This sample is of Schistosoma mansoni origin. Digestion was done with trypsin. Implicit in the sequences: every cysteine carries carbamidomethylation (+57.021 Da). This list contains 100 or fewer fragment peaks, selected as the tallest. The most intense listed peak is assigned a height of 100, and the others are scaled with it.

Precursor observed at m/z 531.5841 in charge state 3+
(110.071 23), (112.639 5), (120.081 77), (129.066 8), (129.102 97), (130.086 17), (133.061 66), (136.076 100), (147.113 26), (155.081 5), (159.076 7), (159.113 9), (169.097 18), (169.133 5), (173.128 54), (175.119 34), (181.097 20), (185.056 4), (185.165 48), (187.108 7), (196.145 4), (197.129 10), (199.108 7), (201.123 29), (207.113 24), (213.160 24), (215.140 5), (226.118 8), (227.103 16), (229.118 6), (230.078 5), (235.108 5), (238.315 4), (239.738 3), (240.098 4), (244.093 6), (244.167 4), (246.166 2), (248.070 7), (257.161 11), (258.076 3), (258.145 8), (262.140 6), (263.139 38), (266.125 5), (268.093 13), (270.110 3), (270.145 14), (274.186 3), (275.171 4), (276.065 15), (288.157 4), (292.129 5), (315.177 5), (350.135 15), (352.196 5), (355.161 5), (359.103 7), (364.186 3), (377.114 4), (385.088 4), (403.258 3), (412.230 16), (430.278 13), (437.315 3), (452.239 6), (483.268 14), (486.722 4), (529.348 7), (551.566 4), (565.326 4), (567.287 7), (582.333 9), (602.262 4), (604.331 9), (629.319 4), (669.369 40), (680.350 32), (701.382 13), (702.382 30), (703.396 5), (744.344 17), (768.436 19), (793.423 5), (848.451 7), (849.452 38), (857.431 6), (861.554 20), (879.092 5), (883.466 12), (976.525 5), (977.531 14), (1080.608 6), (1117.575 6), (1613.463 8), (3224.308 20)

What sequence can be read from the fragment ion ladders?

Precursor: m/z 531.5841; charge: 3+; neutral mass: 1591.730 Da.

The y series is read from the C-terminus and starts from water plus a proton (19.018):
y1 147.113: +128.095 = K
y2 275.171: +128.058 = Q
y3 412.230: +137.059 = H
y4 483.268: +71.038 = A
y5 582.333: +99.065 = V
y6 669.369: +87.036 = S
y7 768.436: +99.067 = V
y8 883.466: +115.030 = D
y10 1117.575: +234.109 = a gap consistent with A + Y, or F + S, or H + P
Delta (MH+ - last y): 475.16 = an unread stretch

Stepping through the b ions from the N-terminus, beginning from a proton (1.007):
b2 276.065: +275.058 = a gap consistent with C(+57.02) + D
b3 377.114: +101.049 = T

Between the cleavages of b 377.114 and y 1117.575, by the precursor mass: 99.06 = V

Putting the steps together: {275.058}TV{234.109}DVSVAHQK. This is not a full sequence.

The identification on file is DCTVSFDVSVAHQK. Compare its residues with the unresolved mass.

275.058 Da is DC[Carbamidomethyl], whose residues add up to 275.058.
234.109 Da is SF, whose residues add up to 234.100.
Calculated mass 1591.730 Da; observed 1591.730 Da.

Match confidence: 0.99
Labelled peaks: {"129.102": "y1-H2O", "120.081": "imm F", "669.369": "y6", "147.113": "y1", "110.071": "imm H", "768.436": "y7", "130.086": "y1-NH3", "412.230": "y3", "350.135": "int(SFD)", "276.065": "b2", "483.268": "y4", "270.145": "int(TVS-H2O)", "883.466": "y8", "257.161": "y2-H2O", "582.333": "y5", "258.145": "y2-NH3", "359.103": "b3-H2O", "248.070": "a2", "1117.575": "y10", "377.114": "b3", "288.157": "int(TVS)", "275.171": "y2"}